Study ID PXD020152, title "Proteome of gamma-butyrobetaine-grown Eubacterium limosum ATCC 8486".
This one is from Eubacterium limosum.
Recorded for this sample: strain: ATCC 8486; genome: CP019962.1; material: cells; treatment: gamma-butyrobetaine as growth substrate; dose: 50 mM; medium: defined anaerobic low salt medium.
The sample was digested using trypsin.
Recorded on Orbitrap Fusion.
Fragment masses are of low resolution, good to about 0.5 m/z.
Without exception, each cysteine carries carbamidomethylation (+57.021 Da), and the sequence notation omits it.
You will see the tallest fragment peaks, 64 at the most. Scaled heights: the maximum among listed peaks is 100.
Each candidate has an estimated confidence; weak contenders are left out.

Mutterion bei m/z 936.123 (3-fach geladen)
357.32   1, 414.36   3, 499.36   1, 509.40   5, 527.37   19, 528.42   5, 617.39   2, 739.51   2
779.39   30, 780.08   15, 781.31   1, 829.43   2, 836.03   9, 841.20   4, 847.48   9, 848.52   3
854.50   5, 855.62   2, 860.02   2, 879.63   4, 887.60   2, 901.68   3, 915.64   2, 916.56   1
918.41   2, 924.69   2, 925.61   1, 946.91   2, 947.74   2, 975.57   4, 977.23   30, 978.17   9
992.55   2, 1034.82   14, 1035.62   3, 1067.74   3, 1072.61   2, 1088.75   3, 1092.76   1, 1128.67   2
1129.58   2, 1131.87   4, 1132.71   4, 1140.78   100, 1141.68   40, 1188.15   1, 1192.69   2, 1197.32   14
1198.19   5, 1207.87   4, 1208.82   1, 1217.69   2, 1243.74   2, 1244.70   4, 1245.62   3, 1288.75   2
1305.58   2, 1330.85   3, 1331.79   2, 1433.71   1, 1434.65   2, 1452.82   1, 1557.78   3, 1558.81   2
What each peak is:
y7: 847.48
y8: 975.57
y9: 1088.75
y11: 1288.75
y16^2: 977.23
y17^2: 1034.82
y19^2: 1140.78
y20^2: 1197.32
y21^3: 841.20
y22^3: 879.63
b4: 414.36
b5: 527.37
b7: 739.51
b8: 854.50
b21^2: 1207.87
b23^2: 1330.85
b5-18: 509.40
b5 iso1: 528.42
y7 iso1: 848.52
b8 iso1: 855.62
What it could be:
1. AVDKIPDDPEQFYAEIKPELDMDK	very strong, 99%
Calculated monoisotopic mass: 2805.3419 Da
Explained intensity: 56%
Cleavages seen: 12 of 23
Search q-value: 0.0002
Measured neutral mass: 2805.347 Da